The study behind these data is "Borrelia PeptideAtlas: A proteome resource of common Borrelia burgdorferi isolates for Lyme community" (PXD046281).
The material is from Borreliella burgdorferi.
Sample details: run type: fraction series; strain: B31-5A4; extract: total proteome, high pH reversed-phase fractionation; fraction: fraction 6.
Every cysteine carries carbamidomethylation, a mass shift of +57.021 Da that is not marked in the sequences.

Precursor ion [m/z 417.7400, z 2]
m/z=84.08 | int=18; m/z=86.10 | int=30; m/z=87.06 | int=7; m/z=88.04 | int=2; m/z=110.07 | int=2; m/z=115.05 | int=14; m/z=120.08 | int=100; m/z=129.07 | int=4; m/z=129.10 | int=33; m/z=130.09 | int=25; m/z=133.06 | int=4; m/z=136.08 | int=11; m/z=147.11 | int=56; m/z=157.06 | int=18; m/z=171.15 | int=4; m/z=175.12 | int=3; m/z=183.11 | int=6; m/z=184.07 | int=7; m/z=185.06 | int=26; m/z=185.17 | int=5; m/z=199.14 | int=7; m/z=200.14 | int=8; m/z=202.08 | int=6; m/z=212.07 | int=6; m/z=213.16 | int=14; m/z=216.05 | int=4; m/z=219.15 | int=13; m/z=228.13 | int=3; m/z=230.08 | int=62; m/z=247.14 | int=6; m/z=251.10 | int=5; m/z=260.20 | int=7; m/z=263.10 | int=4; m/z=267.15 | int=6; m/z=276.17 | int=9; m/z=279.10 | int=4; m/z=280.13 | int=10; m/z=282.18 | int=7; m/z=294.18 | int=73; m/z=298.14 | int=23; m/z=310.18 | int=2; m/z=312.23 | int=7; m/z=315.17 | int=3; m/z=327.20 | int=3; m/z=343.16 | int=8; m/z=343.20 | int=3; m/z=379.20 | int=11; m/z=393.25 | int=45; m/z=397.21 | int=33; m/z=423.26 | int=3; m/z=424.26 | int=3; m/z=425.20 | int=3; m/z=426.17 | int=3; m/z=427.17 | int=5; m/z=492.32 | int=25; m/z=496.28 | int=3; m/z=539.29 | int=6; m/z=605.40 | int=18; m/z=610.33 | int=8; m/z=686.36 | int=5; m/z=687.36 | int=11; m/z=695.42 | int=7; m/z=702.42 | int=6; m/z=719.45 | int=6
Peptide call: N(deam)NLVVFK 65%; alternatively NN(deam)LVVFK 35%
Neutral mass: 833.465 Da
Marked peaks (first sequence): imm(K-NH3) = 84.08, imm(L/I) = 86.10, imm(N) = 87.06, a_1 = 88.04, imm(F) = 120.08, y_1-H2O = 129.10, y_1-NH3 = 130.09, y_1 = 147.11, int. VV-CO = 171.15, int. LV-CO = 185.17, int. VV = 199.14, int. NL-CO = 200.14, a_2 = 202.08, b_2-H2O = 212.07, int. LV = 213.16, int. VF-CO = 219.15, int. NL = 228.13, b_2 = 230.08, int. VF = 247.14, y_2-H2O = 276.17, y_2 = 294.18, int. LVV = 312.23, a_3 = 315.17, int. NLV = 327.20, b_3 = 343.16, y_3 = 393.25, b_4-NH3 = 425.20, y_4 = 492.32, y_5 = 605.40, y_6-NH3 = 702.42, y_6 = 719.45